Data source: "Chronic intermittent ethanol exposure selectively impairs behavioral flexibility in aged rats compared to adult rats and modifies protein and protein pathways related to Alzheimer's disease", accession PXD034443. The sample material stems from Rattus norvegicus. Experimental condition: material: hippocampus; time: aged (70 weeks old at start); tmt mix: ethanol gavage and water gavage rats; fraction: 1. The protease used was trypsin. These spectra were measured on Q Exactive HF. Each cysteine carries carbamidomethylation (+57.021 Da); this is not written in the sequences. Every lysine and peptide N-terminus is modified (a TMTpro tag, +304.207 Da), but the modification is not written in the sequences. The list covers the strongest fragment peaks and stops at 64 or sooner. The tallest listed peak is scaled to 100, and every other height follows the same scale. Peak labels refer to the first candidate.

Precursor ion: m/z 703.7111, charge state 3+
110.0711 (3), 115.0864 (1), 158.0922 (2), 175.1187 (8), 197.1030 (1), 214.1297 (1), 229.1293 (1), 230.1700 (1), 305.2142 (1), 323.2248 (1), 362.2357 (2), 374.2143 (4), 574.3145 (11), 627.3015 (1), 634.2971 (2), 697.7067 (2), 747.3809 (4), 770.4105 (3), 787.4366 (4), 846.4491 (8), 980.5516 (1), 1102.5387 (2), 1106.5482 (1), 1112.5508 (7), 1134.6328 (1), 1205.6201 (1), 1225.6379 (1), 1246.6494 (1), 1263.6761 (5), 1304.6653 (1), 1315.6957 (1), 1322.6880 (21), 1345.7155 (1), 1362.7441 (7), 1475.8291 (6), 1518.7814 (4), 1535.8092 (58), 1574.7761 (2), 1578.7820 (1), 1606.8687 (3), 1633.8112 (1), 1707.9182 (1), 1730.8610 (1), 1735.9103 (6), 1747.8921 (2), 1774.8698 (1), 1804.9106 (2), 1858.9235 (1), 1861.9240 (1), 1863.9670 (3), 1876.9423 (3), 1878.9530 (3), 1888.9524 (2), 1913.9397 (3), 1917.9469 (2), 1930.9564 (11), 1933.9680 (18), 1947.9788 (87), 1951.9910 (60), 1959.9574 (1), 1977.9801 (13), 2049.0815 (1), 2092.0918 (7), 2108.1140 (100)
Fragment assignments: 110.0711 Imm-H, 158.0922 y1-NH3, 175.1187 y1, 229.1293 y2-NH3, 305.2142 whole tag, 362.2357 b1, 374.2143 y3, 574.3145 b3, 634.2971 y5, 697.7067 parent-H2O+++, 747.3809 y6, 770.4105 b5-NH3, 787.4366 b5, 846.4491 y7, 980.5516 b7-NH3, 1112.5508 y9, 1134.6328 b8, 1225.6379 y10, 1246.6494 b9-NH3, 1263.6761 b9, 1304.6653 y11-H2O, 1322.6880 y11, 1345.7155 b10-NH3, 1362.7441 b10, 1475.8291 b11, 1518.7814 y13-NH3, 1535.8092 y13, 1606.8687 b12, 1633.8112 y14-NH3, 1707.9182 a13, 1730.8610 y15-NH3, 1735.9103 b13, 1747.8921 y15, 1863.9670 b14
Interpretation: GPDGRPLHEVIMEQAR
Certainty: 0.99
Modifications: only the fixed ones | Calculated mass: 2108.1121 Da | Matched intensity: 36% | Neutral mass: 2108.111 Da | Order not shown by the fragments: P2-D3, G4-R5